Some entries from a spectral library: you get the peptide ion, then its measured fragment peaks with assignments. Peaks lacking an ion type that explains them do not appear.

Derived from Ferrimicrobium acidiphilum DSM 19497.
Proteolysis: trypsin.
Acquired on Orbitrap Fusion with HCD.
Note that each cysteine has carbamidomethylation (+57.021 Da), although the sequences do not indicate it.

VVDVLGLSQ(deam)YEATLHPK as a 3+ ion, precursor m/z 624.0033
171.149 999 a2+
187.107 203 int VD-CO
199.144 311 b2+
215.102 136 int VD
244.166 343 y2+
314.172 357 b3+
328.189 132 int DVL
385.209 321 int DVLG
587.788 135 y10++
595.352 204 y5+
644.335 123 y11++
666.397 220 y6+
672.851 258 y12++
673.349 287 y12++ iso1
720.880 124 y13-NH3++
729.387 541 y13++
778.917 164 y14++
795.436 353 y7+
836.436 630 y15++
836.939 796 y15++ iso1
958.504 501 y8+
1174.574 877 y10+
1344.684 339 y12+
Est. probability: 0.95

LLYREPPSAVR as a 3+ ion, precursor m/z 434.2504
136.075 22 imm Y
143.116 12 int AV-CO
171.113 24 int AV
175.118 73 y1+
199.180 243 a2+
227.175 64 b2+
265.158 32 y5++
274.190 18 y2+
313.685 60 y6++
338.193 16 b5++
345.225 27 y3+
432.257 129 y4+
449.215 41 int YRE
456.255 27 y8++
511.305 15 y5-H2O+
512.286 16 y5-NH3+
528.783 192 y9-H2O++
529.302 285 y5+
537.788 999 y9++
546.265 62 int YREP
546.347 23 b4+
562.297 21 int LYRE
585.326 103 y10-H2O++
594.331 506 y10++
608.355 15 y6-H2O+
626.362 109 y6+
647.391 43 a5+
675.383 130 b5+
755.407 32 y7+
772.435 37 b6+
Est. probability: 0.99

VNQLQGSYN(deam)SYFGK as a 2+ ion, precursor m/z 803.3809
147.112 22 y1+
186.124 20 a2+
197.092 19 b2-NH3+
204.134 121 y2+
214.118 133 b2+
214.154 37 int QL-CO
242.149 31 int QL
243.109 90 int NQ
324.166 25 b3-H2O+
325.151 55 b3-NH3+
342.177 484 b3+
351.202 134 y3+
356.191 70 int NQL
370.207 36 int QLQ
427.264 42 a4+
438.235 46 b4-NH3+
455.261 168 b4+
484.255 27 int NQLQ
514.268 112 y4+
566.297 48 b5-NH3+
576.258 25 y10++
583.318 81 b5+
601.299 260 y5+
687.820 197 y12-H2O++
696.825 47 y12++
716.326 312 y6+
745.335 31 y13-NH3++
753.851 29 y13++
794.381 71 prec-H2O++
794.869 85 prec-NH3++
861.375 34 y7-H2O+
879.389 227 y7+
966.424 182 y8+
1005.427 70 y9-H2O+
1023.442 999 y9+
1133.492 89 y10-H2O+
1134.476 487 y10-NH3+
1151.501 463 y10+
1246.562 29 y11-H2O+
1264.583 481 y11+
1374.636 22 y12-H2O+
1375.605 83 y12-NH3+
1392.636 104 y12+
Est. probability: 0.99

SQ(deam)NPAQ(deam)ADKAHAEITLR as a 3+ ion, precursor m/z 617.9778
175.119 18 y1+
189.086 106 a2+
212.104 14 int NP
217.081 193 b2+
298.141 24 int PAQ(deam)
331.125 71 b3+
420.241 12 y7++
428.178 11 b4+
455.760 11 y8++
484.202 18 int PAQ(deam)AD
502.337 28 y4+
507.939 341 y14+++
519.805 48 y9++
545.953 206 y15+++
577.318 28 y10++
588.971 21 y16+++
611.974 17 prec-H2O+++
612.306 80 prec-NH3+++
612.839 111 y11++
631.379 35 y5+
668.353 28 y12-H2O++
668.858 35 y12-H2O++ iso1
677.360 127 y12++
702.416 85 y6+
712.881 191 y13++
752.400 37 y14-H2O++
752.892 18 y14-NH3++
753.390 21 y14-NH3++ iso1
761.406 999 y14++
809.916 70 y15-NH3++
818.428 319 y15++
839.473 73 y7+
874.432 16 y16-NH3++
910.510 71 y8+
1038.610 25 y9+
1153.629 23 y10+
1224.662 24 y11+
Est. probability: 0.98